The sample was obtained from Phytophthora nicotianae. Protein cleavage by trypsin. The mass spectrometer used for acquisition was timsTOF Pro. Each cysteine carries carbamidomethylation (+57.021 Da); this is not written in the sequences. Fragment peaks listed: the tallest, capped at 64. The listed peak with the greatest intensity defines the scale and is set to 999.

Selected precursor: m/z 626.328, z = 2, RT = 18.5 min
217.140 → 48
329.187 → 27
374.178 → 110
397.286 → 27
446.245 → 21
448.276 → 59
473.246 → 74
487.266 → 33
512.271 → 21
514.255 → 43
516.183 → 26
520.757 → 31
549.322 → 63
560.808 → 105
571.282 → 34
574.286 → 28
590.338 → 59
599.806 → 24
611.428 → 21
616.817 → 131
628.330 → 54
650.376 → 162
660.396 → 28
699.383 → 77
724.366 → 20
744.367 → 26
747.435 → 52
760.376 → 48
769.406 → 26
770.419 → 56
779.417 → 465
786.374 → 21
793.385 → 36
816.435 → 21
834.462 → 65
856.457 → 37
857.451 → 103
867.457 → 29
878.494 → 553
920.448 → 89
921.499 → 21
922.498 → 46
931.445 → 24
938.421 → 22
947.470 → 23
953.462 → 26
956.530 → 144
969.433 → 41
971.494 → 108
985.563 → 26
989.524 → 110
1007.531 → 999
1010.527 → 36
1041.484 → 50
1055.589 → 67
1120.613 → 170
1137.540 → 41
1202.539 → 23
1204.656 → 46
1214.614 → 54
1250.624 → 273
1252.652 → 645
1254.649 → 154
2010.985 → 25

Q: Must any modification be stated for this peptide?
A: None to report.

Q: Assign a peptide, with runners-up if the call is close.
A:
  MIEVETTTVTK (confidence 99%)

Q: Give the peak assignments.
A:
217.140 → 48 [a2]
329.187 → 27 [unassigned]
374.178 → 110 [b3]
397.286 → 27 [unassigned]
446.245 → 21 [unassigned]
448.276 → 59 [y4]
473.246 → 74 [b4]
487.266 → 33 [unassigned]
512.271 → 21 [unassigned]
514.255 → 43 [unassigned]
516.183 → 26 [unassigned]
520.757 → 31 [unassigned]
549.322 → 63 [y5]
560.808 → 105 [y10 2+]
571.282 → 34 [unassigned]
574.286 → 28 [unassigned]
590.338 → 59 [unassigned]
599.806 → 24 [unassigned]
611.428 → 21 [unassigned]
616.817 → 131 [unassigned]
628.330 → 54 [unassigned]
650.376 → 162 [y6]
660.396 → 28 [unassigned]
699.383 → 77 [unassigned]
724.366 → 20 [unassigned]
744.367 → 26 [unassigned]
747.435 → 52 [unassigned]
760.376 → 48 [unassigned]
769.406 → 26 [unassigned]
770.419 → 56 [unassigned]
779.417 → 465 [y7]
786.374 → 21 [b7-H2O]
793.385 → 36 [unassigned]
816.435 → 21 [unassigned]
834.462 → 65 [unassigned]
856.457 → 37 [unassigned]
857.451 → 103 [unassigned]
867.457 → 29 [unassigned]
878.494 → 553 [y8]
920.448 → 89 [unassigned]
921.499 → 21 [unassigned]
922.498 → 46 [unassigned]
931.445 → 24 [unassigned]
938.421 → 22 [unassigned]
947.470 → 23 [unassigned]
953.462 → 26 [unassigned]
956.530 → 144 [unassigned]
969.433 → 41 [unassigned]
971.494 → 108 [unassigned]
985.563 → 26 [unassigned]
989.524 → 110 [y9-H2O]
1007.531 → 999 [y9]
1010.527 → 36 [unassigned]
1041.484 → 50 [unassigned]
1055.589 → 67 [unassigned]
1120.613 → 170 [y10]
1137.540 → 41 [unassigned]
1202.539 → 23 [unassigned]
1204.656 → 46 [unassigned]
1214.614 → 54 [unassigned]
1250.624 → 273 [unassigned]
1252.652 → 645 [unassigned]
1254.649 → 154 [unassigned]
2010.985 → 25 [unassigned]